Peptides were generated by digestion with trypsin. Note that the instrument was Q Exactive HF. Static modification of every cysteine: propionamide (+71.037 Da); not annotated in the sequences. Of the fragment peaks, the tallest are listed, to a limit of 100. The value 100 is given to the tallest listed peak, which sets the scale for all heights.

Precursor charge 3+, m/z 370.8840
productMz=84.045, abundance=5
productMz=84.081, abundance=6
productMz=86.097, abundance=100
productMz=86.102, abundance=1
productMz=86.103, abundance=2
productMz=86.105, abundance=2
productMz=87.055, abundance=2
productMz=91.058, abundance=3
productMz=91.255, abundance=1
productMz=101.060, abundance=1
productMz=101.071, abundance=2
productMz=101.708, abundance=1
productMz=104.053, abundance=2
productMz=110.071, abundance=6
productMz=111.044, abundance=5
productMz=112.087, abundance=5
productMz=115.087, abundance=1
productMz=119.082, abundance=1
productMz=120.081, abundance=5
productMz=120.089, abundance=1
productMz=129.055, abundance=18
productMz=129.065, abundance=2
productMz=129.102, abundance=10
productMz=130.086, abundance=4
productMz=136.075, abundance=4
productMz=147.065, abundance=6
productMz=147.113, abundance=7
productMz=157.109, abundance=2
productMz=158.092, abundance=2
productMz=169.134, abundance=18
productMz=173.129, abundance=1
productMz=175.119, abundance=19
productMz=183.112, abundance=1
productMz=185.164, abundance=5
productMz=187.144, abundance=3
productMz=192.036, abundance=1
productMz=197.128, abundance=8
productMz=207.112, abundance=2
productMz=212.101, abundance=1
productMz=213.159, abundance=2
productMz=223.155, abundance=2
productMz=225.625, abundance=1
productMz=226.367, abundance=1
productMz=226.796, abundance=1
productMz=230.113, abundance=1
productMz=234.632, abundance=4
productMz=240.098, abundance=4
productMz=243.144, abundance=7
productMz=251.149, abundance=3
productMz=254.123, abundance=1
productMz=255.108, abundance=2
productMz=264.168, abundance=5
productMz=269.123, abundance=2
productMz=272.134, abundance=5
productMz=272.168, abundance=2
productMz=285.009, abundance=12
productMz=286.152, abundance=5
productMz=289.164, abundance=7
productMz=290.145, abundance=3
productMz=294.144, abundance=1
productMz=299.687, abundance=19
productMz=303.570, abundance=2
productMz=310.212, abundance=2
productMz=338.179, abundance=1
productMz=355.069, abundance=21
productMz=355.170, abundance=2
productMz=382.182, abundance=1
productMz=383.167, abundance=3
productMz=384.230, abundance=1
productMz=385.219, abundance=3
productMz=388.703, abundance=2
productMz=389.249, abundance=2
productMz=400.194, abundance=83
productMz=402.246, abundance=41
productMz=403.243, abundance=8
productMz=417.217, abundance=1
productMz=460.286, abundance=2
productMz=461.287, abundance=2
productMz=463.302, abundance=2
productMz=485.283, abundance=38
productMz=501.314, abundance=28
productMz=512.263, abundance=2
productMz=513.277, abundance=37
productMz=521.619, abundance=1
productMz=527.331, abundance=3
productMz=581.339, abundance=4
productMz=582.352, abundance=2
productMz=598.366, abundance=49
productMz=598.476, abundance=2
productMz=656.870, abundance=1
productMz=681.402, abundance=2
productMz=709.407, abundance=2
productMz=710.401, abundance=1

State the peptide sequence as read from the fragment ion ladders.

The precursor is at m/z 370.8840, its charge is 3+, and its neutral mass is 1109.630 Da.

y series, read from the C-terminus, starting from water plus a proton (19.018):
y1 175.119: +156.101 = R
y2 289.164: +114.045 = N
y3 402.246: +113.082 = L/I
y4 501.314: +99.068 = V
y5 598.366: +97.052 = P
The whole peptide (MH+) lies 512.27 above the last y ion, matching a gap that this step does not resolve

In the b series, reading runs from the N-terminus and begins at a proton (1.007):
b2 286.152: +285.145 = perhaps E + R, or V + W (order unknown)
b3 400.194: +114.042 = N
b4 513.277: +113.083 = L/I

Result: {285.145}NLPVLNR, incomplete where a mass is shown. L is written for L/I.

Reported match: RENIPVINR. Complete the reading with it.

285.145: RE, 285.144 by calculation
The peptide's calculated mass is 1109.631 Da.

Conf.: 99%
Assigned peaks:
84.05,imm. E-18
86.10,imm. L/I
87.06,imm. N
112.09,imm. R-17
157.11,y1-18
158.09,y1-17
169.13,internal PV-28
175.12,y1
185.16,internal VI-28
197.13,internal PV
213.16,internal VI
269.12,b2-17
272.13,y2-17
286.15,b2
289.16,y2
299.69,y5^2
310.21,internal IPV
382.18,b3-18
383.17,b3-17
385.22,y3-17
400.19,b3
402.25,y3
485.28,a4
501.31,y4
513.28,b4
581.34,y5-17
598.37,y5